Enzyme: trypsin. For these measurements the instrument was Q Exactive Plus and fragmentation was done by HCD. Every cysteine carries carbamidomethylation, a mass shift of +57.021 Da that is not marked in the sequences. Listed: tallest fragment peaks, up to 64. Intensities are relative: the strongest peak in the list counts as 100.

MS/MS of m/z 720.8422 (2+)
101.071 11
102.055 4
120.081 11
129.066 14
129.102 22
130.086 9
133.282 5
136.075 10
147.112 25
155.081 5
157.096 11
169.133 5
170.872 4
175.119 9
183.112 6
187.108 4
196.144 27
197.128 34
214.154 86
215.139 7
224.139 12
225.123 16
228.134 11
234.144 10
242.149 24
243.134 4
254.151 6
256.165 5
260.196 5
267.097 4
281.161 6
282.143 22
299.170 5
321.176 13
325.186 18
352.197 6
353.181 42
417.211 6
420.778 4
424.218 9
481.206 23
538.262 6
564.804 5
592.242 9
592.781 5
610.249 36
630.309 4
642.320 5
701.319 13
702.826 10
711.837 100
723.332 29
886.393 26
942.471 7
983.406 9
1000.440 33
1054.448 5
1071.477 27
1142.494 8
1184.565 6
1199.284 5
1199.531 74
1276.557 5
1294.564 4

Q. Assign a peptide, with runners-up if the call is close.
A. QIGAANYIECSSK (99%)

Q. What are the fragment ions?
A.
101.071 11 a1
102.055 4 E immonium
120.081 11 unknown
129.066 14 internal-GA
129.102 22 y1-H2O
130.086 9 y1-NH3
133.282 5 unknown
136.075 10 Y immonium
147.112 25 y1
155.081 5 unknown
157.096 11 unknown
169.133 5 unknown
170.872 4 unknown
175.119 9 unknown
183.112 6 unknown
187.108 4 unknown
196.144 27 unknown
197.128 34 unknown
214.154 86 a2
215.139 7 internal-IE-CO
224.139 12 b2-H2O
225.123 16 b2-NH3
228.134 11 unknown
234.144 10 y2
242.149 24 b2
243.134 4 internal-IE
254.151 6 unknown
256.165 5 unknown
260.196 5 unknown
267.097 4 unknown
281.161 6 b3-H2O
282.143 22 b3-NH3
299.170 5 b3
321.176 13 y3
325.186 18 unknown
352.197 6 b4-H2O
353.181 42 b4-NH3
417.211 6 unknown
420.778 4 unknown
424.218 9 b5-NH3
481.206 23 y4
538.262 6 b6-NH3
564.804 5 unknown
592.242 9 y5-H2O
592.781 5 unknown
610.249 36 y5
630.309 4 unknown
642.320 5 unknown
701.319 13 b7-NH3
702.826 10 unknown
711.837 100 p-H2O^2
723.332 29 y6
886.393 26 y7
942.471 7 b9-H2O
983.406 9 y8-NH3
1000.440 33 y8
1054.448 5 y9-NH3
1071.477 27 y9
1142.494 8 unknown
1184.565 6 unknown
1199.284 5 unknown
1199.531 74 y11
1276.557 5 b12-H2O
1294.564 4 b12

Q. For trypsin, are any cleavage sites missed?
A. It has none.